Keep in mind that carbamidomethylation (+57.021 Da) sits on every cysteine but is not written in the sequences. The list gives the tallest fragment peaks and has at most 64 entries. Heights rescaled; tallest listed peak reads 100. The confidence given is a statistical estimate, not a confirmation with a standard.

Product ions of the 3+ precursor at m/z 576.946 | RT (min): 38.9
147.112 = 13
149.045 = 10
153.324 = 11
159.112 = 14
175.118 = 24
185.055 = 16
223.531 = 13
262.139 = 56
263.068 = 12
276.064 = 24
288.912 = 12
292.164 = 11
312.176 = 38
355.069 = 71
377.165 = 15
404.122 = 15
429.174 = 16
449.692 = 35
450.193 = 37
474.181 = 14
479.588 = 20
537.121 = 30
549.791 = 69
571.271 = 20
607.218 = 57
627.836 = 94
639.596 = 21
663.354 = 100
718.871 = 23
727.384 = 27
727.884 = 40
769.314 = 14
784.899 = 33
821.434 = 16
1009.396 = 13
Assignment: CDQAGVPLQRYEHR
ID confidence: confident
Mods: only the fixed ones | Formula: C72H113N25O23S | Bond coverage: 7 of 13 | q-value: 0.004 | From protein: Probable M18 family aminopeptidase 2 (apeB, I7FLC6) | Species: Mycolicibacterium smegmatis | Neutral mass: 1727.816 Da | Residues whose order the peaks leave open: G5-V6, P7-E12
Labelled peaks:
147.112 = 13 "?"
149.045 = 10 "?"
153.324 = 11 "?"
159.112 = 14 "?"
175.118 = 24 "y1+"
185.055 = 16 "?"
223.531 = 13 "?"
262.139 = 56 "?"
263.068 = 12 "?"
276.064 = 24 "b2+"
288.912 = 12 "?"
292.164 = 11 "?"
312.176 = 38 "y2+"
355.069 = 71 "?"
377.165 = 15 "?"
404.122 = 15 "b3+"
429.174 = 16 "?"
449.692 = 35 "?"
450.193 = 37 "?"
474.181 = 14 "?"
479.588 = 20 "?"
537.121 = 30 "?"
549.791 = 69 "y8++"
571.271 = 20 "prec-NH3+++"
607.218 = 57 "?"
627.836 = 94 "y10++"
639.596 = 21 "?"
663.354 = 100 "y11++"
718.871 = 23 "y12-NH3++"
727.384 = 27 "y12++"
727.884 = 40 "y12++ isotope"
769.314 = 14 "?"
784.899 = 33 "y13++"
821.434 = 16 "?"
1009.396 = 13 "?"

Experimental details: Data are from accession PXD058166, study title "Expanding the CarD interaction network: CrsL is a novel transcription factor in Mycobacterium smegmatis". The material is from Mycolicibacterium smegmatis. Sample conditions: material: cells; genotype: ApeB-FLAG; treatment: anhydrotetracycline induction; dose: 10 ng/mL anhydrotetracycline; time: exponential phase (6 h); medium: Middlebrook 7H9 with 0.2% glycerol and 0.05% Tween 80; extract: anti-FLAG immunoprecipitation eluate. Proteolysis: trypsin. MS instrument: Orbitrap Fusion Lumos | fragmentation: HCD.